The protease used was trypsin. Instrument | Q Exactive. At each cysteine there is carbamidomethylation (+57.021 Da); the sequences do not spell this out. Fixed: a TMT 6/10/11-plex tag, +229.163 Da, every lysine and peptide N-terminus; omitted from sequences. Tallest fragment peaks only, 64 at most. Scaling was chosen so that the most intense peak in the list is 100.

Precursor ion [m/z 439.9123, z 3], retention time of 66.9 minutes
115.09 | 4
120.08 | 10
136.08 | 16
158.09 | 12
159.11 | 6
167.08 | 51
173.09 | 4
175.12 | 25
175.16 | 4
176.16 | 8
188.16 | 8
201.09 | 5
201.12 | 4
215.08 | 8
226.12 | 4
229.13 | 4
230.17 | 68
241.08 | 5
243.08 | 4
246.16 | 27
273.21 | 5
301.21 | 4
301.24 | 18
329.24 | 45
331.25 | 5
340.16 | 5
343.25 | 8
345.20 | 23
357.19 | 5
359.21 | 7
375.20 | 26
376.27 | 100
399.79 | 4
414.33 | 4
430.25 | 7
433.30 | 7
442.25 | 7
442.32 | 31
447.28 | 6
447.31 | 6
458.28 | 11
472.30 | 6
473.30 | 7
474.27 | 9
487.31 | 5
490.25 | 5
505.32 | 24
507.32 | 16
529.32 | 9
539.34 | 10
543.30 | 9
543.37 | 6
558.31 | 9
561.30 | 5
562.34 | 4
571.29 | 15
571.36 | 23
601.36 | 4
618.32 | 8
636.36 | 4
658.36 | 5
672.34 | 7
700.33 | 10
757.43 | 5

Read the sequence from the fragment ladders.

The precursor is at m/z 439.9123, its charge is 3+, and its neutral mass is 1316.715 Da.

y ladder (C-terminus first), start = water + proton (19.018):
y1 175.12: +156.10 = R
y2 246.16: +71.04 = A
y3 375.20: +129.04 = E
y4 474.27: +99.07 = V
y5 561.30: +87.03 = S
y6 618.32: +57.02 = G
From the last y ion up to MH+: 699.40 = a stretch that the mass alone does not identify

Start at 1.007 (a proton) and follow the b series from the N-terminus:
b1 329.24: +328.23 = V with the terminal +229.16
b2 442.32: +113.08 = L/I
b3 571.36: +129.04 = E
b(n) 757.43: +186.07 = a mass that would fit W, or A + D, or E + G

Given the precursor mass, the b ion at 571.36 and the y ion at 618.32 break bonds that are 129.05 apart: E

Peptide: VLEEGSVEAR | calculated mass: 1316.714 Da. The mass differences alone cannot distinguish L from I.

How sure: 0.99
Matched peaks:
ion	m/z
y1-NH3	158.09
y1	175.12
y2-NH3	229.13
tag ion	230.17
y2	246.16
a1	301.24
b1	329.24
y3-H2O	357.19
y3	375.20
a2	414.33
b2	442.32
y4	474.27
a3	543.37
y5	561.30
b3	571.36
y6	618.32
b5	757.43